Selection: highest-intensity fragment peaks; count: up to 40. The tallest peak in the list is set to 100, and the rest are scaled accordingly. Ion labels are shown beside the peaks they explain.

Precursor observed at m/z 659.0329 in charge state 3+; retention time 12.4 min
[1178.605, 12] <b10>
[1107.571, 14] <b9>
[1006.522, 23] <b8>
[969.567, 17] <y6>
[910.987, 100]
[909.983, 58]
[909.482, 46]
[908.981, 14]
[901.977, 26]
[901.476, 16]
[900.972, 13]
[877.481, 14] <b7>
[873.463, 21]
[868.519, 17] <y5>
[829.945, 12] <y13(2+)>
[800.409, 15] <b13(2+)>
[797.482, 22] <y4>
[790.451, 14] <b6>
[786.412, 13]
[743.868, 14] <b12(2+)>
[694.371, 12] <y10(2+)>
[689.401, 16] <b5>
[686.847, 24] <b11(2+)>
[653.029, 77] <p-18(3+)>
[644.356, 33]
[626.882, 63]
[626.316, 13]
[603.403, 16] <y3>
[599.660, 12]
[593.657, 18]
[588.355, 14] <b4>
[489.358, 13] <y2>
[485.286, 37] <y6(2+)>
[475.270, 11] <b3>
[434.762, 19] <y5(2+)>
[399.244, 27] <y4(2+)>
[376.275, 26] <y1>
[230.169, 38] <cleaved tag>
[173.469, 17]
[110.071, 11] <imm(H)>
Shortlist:
  (tmt)-SGTLTTSETAH(cam)NLK(tmt) (confidence 0.90)
Molecular formula: C78[13C]8H145N21[15N]2O29
Monoisotopic mass: 1974.0788 Da
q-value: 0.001
Source protein: Elongation factor 2 (CTHT_0033570, G0S5T7)
Location: 468-481
Taxon: Chaetomium thermophilum
Precursor neutral mass: 1974.077 Da

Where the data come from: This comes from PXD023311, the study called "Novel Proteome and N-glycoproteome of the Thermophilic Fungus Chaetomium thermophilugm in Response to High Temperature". The sample material stems from Thermochaetoides thermophila. Experimental condition: strain: CGMCC 3.17990; material: mycelium; medium: CCM medium; time: 3 days growth; temperature: 30, 50 and 55 °C mixed in one TMT set; fraction: 2. Cleavage enzyme: trypsin. Fragmentation was carried out by HCD, with Q Exactive Plus as the instrument.